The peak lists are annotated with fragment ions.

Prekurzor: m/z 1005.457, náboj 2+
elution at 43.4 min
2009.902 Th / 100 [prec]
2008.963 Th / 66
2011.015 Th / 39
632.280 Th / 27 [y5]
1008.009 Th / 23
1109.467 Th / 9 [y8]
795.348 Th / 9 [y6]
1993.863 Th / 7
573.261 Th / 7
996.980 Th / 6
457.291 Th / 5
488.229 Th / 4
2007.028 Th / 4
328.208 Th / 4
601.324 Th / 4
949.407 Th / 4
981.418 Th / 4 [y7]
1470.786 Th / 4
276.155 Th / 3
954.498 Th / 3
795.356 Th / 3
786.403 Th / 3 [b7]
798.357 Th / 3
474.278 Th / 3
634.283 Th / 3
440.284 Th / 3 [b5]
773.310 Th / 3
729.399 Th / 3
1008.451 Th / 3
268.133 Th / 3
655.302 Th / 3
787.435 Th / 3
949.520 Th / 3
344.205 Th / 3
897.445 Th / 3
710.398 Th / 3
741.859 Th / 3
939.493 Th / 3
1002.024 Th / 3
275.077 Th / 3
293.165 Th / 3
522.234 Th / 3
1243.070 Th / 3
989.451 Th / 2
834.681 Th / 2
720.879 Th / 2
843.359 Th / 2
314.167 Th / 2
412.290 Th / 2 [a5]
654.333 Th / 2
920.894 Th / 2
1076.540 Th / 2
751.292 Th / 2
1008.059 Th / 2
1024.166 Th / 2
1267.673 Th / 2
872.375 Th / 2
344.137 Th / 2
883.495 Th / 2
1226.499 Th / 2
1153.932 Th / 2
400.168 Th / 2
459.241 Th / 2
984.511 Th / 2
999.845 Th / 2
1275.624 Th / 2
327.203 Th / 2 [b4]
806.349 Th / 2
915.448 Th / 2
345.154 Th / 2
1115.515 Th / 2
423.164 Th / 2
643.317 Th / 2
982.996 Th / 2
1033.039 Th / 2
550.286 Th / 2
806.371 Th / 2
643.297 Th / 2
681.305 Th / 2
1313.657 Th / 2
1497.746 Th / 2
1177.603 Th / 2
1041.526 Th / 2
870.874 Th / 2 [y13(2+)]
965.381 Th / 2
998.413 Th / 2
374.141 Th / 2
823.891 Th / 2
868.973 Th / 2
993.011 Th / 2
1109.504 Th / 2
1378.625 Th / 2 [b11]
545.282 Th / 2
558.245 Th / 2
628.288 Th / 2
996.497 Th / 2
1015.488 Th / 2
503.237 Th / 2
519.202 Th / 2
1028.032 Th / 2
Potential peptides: {"IGVGIC[Carbamidomethyl]WDQWYPEC[Carbamidomethyl]AR": "90%"}
Modifications: carbamidomethylation on C6 and carbamidomethylation on C14 | Monoisotopic mass: 2008.8924 Da | Matched intensity: 32% | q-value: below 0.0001 | Order taken from the database: I1-V3, C6-W7, P12-R16

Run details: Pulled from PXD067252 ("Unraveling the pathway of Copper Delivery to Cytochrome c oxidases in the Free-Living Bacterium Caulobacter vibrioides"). Organism(s): Caulobacter vibrioides NA1000. Proteolytic enzyme: trypsin. Instrument = timsTOF Pro.